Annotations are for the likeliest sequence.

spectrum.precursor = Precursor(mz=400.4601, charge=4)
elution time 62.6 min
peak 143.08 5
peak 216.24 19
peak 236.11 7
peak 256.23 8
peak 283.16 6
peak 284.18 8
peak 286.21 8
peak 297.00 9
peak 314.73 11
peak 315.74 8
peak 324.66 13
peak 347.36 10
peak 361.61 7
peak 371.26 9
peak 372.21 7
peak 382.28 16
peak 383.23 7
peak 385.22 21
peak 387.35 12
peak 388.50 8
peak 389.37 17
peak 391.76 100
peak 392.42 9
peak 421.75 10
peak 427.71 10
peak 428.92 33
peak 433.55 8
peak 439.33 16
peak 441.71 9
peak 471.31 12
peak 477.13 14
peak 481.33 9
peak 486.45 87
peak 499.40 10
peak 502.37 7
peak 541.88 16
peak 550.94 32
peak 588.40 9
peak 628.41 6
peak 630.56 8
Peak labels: y7^2 = 486.45 | y6^2 = 428.92 | y8^2 = 550.94 | y3^2 = 216.24 | y7^3 = 324.66 | y5^2 = 347.36 | b4 = 499.40 | b3 = 371.26 | b4-H2O = 481.33 | b2 = 284.18 | y2-NH3 or y6^3 = 286.21 | a2 = 256.23 | b5 = 628.41 | a1 = 143.08
Proposed peptide: [+57.0215]-ILSQEDYFDKKR, probability 0.70

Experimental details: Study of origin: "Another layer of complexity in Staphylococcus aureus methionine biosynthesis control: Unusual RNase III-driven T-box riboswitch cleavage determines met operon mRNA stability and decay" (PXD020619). Taxonomy: Staphylococcus aureus subsp. aureus str. Newman. Cleaved with trypsin. The fragmentation method was CID. Low-resolution MS/MS; allow 0.5 m/z on fragment masses.